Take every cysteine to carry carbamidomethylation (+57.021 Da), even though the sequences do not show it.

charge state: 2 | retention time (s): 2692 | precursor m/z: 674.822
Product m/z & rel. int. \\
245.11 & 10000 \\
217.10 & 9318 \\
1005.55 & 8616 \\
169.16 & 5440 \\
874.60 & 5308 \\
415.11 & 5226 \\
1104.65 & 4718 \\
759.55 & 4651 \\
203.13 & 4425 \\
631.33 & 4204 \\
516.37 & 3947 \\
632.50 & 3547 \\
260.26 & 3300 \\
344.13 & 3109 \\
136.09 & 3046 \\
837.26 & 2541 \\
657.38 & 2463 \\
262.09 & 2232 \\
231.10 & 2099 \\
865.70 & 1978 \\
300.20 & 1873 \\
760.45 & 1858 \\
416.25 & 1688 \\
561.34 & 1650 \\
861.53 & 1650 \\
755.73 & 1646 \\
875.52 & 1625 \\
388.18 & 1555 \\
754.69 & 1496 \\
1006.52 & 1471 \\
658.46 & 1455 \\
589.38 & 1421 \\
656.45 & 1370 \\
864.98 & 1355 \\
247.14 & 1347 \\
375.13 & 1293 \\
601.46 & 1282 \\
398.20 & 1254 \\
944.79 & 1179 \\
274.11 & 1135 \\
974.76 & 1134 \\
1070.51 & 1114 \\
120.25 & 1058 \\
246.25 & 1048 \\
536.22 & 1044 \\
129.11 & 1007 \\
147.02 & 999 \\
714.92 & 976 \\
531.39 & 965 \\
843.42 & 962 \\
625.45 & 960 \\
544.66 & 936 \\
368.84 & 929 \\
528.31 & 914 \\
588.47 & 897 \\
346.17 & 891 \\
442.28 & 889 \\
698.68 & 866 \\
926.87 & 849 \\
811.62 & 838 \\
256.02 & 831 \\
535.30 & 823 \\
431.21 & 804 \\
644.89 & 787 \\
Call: LMVMDQDGANVR
Assignment confidence: almost certain, 99%
Modified residues: none; Chemical formula: C54H93N17O19S2; Bonds covered: 8 of 11; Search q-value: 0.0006; Species: Methylorubrum extorquens; Observed mass: 1347.629 Da; Stretches of unproven order: L1-M2, G8-A9, V11-R12
Ions assigned:
  217.10 a2
  245.11 b2
  274.11 y2
  344.13 b3
  388.18 y3
  442.28 y4-NH3
  516.37 y5
  631.33 y6
  759.55 y7
  760.45 y7 13C
  874.60 y8
  875.52 y8 13C
  1005.55 y9
  1006.52 y9 13C
  1104.65 y10

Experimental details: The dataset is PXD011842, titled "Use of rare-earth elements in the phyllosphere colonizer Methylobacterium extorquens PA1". Source organism: Methylorubrum extorquens PA1. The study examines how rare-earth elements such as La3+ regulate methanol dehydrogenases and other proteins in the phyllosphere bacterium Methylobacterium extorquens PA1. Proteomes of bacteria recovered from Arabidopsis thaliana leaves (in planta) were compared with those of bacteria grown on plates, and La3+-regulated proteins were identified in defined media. Conditions of this sample: strain: PA1; material: bacterial cells. Digest: trypsin. The instrument in this experiment was Orbitrap Fusion; ions were fragmented by HCD. Fragment masses are of low resolution, good to about 0.5 m/z.